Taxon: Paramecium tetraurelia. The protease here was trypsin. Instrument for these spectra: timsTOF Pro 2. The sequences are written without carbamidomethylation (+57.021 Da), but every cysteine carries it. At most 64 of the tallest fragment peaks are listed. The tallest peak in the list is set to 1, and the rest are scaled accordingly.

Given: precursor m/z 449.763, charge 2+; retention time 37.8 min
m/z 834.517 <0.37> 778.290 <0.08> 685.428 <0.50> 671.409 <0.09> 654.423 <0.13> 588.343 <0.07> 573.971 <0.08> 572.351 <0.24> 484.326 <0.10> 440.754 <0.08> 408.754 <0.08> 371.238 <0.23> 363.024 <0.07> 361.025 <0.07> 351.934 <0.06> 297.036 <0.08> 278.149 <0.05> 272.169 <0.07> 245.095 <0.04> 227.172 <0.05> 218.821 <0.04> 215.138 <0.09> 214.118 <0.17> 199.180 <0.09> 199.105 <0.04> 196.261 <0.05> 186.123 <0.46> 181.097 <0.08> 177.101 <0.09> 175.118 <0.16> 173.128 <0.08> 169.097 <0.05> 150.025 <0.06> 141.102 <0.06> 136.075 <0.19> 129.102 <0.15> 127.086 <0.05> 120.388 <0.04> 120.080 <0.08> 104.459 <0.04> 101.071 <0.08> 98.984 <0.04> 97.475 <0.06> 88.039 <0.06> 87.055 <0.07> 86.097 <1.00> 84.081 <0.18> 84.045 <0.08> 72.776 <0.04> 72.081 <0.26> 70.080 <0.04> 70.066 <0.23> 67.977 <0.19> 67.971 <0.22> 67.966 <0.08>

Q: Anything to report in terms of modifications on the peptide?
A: Yes. What should be reported: oxidation on M1.

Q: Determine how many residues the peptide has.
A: It has 8 residues.

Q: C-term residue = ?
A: That is arginine (R).

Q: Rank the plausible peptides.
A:
- M[Oxidation]PGLIVPR [98%]

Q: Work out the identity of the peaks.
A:
Imm-L/I	86.097
Imm-V	72.081
Imm-P	70.066
y3	371.238
y1	175.118
y6	654.423
y4	484.326
parent-H2O^2	440.754
b2-CH4SO	181.097
y2	272.169
b2	245.095

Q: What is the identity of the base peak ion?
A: m/z: 86.097 | Ion: Imm-L/I | Description: the immonium ion of leucine or isoleucine

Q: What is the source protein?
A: non-specific serine/threonine protein kinase (GSPATT00031645001, A0BS97), residues 751 to 758.

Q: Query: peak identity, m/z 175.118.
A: m/z: 175.118 | Ion: y1 | Description: the last residue (R), charge 1+

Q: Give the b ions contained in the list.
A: b2.